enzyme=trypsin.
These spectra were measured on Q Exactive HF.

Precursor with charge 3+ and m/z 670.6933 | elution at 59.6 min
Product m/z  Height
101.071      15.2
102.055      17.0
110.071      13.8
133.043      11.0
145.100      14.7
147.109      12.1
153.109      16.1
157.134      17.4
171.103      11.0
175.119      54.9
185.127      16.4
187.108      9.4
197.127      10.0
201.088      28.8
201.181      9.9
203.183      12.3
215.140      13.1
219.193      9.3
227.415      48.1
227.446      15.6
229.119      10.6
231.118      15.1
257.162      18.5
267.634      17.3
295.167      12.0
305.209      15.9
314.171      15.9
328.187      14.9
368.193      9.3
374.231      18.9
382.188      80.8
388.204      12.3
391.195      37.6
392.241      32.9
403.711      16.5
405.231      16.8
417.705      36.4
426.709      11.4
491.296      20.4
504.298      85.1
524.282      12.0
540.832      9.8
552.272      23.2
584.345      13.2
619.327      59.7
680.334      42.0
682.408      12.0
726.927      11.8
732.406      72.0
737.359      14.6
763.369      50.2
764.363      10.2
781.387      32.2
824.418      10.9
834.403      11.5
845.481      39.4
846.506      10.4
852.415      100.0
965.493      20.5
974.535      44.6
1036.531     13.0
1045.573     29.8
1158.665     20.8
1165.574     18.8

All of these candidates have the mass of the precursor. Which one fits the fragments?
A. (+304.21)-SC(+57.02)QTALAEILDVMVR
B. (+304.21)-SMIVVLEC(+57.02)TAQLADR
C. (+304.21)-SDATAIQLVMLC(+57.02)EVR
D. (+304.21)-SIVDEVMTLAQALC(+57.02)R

(+304.21)-SC(+57.02)QTALAEILDVMVR, listed as A. For the b and y ions, the match counts are 17 for A, 2 for B, 2 for C and 2 for D.

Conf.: confident, 99%
Annotated peaks: 101.071 -> immonium Q, 102.055 -> immonium E, 133.043 -> immonium C(cam), 157.134 -> int AL-CO, 175.119 -> y1, 185.127 -> int AL, 201.088 -> int AE, 229.119 -> int LD, 231.118 -> int VM, 257.162 -> y2-NH3, 314.171 -> int LAE, 328.187 -> int LDV, 388.204 -> y3-NH3, 392.241 -> b1, 405.231 -> y3, 504.298 -> y4, 524.282 -> a2, 552.272 -> b2, 619.327 -> y5, 680.334 -> b3, 732.406 -> y6, 763.369 -> b4-H2O, 764.363 -> b4-NH3, 781.387 -> b4, 824.418 -> a5, 834.403 -> b5-H2O, 845.481 -> y7, 852.415 -> b5, 965.493 -> b6, 974.535 -> y8, 1036.531 -> b7, 1045.573 -> y9, 1158.665 -> y10, 1165.574 -> b8